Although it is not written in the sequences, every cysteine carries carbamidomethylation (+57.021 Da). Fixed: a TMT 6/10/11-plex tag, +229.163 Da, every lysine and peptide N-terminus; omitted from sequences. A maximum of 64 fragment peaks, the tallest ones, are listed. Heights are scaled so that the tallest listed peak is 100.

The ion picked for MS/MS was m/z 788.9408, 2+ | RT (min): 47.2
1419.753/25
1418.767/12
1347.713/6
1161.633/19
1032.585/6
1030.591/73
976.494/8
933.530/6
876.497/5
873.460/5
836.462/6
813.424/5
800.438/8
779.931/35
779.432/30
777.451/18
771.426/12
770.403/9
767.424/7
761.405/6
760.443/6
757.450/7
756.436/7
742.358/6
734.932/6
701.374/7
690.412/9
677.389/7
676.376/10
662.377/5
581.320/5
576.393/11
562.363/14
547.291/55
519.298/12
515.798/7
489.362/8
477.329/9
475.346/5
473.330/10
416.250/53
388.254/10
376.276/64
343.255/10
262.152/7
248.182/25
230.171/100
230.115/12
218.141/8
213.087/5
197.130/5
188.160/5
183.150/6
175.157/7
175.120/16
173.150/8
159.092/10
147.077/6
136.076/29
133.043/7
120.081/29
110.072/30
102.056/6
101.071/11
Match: WMPGVSQWK
Est. probability: 0.99
Other possibilities: -
Modifications: only the fixed ones | Chemical formula: C69[13C]8H115N15[15N]2O16S | Error: +2.1 ppm | Share of listed intensity explained: 53% | Taxon: Rattus norvegicus
Assigned peaks:
mz,ion
376.276,y1
562.363,y2
690.412,y3
777.451,y4
933.530,y6
1030.591,y7
515.798,y7(2+)
1161.633,y8
581.320,y8(2+)
416.250,b1
547.291,b2
701.374,b4
800.438,b5
388.254,a1
519.298,a2
779.931,prec-H2O(2+)
101.071,Q immonium
159.092,W immonium
230.171,whole tag

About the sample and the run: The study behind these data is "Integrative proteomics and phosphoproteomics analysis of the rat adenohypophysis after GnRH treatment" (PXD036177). The sample under study is from Rattus norvegicus. Adenohypophysis lysed in 8 M urea, reduced, alkylated, trypsin digested, TMT labelled, high-pH reverse-phase fractionated, IMAC phosphopeptide enrichment; EASY-nLC 1200 nanoLC coupled to Q Exactive HF-X, DDA, MaxQuant. Sample details: material: adenohypophysis; multiplexed conditions: negative control and GnRH (gonadorelin) treated. The protease here was trypsin. For these spectra the fragmentation method was HCD.